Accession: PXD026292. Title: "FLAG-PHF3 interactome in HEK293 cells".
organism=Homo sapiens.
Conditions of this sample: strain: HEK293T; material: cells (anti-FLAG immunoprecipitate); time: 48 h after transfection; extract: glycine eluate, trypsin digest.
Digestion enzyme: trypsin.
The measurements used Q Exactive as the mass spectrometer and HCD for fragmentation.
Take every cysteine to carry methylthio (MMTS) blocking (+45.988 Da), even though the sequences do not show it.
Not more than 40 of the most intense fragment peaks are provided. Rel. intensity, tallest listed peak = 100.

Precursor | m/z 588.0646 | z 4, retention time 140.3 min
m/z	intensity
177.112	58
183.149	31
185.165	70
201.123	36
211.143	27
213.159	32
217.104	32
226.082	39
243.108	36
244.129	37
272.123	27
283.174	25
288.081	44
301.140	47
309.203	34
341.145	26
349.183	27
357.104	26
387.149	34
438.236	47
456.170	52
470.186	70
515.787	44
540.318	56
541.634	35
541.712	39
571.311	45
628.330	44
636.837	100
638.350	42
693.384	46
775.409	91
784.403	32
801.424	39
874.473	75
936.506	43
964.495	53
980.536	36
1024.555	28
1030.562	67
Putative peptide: VLQQAFNYLNQGVVHSITW(kyn)K
Match probability: 0.85
Next best: another sequence or form (prob. 0.15)
Modified residues: oxidation to kynurenine on W19 | Formula: C108H165N29O30 | Mass error: +0.7 ppm | Explained intensity: 54% | Bonds covered: 10 of 19 | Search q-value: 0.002 | Protein: Importin-8 (IPO8, O15397) | Residues: 322-341 | Measured neutral mass: 2348.229 Da | Order not fixed by the main ion series: V1-L2, Q3-A5, F6-N7, N10-Q11, G12-V13, S16-I17, T18-K20
Fragment ions: 185.165: a2, 201.123: int. SI, 213.159: b2, 243.108: int. NQ, 438.236: y3, 515.787: y9(2+), 540.318: b5, 571.311: y10-17(2+), 628.330: y11-17(2+), 636.837: y11(2+), 638.350: y5, 693.384: y12(2+), 775.409: y6, 784.403: b7-17, 801.424: b7, 874.473: y7, 964.495: b8, 1030.562: y9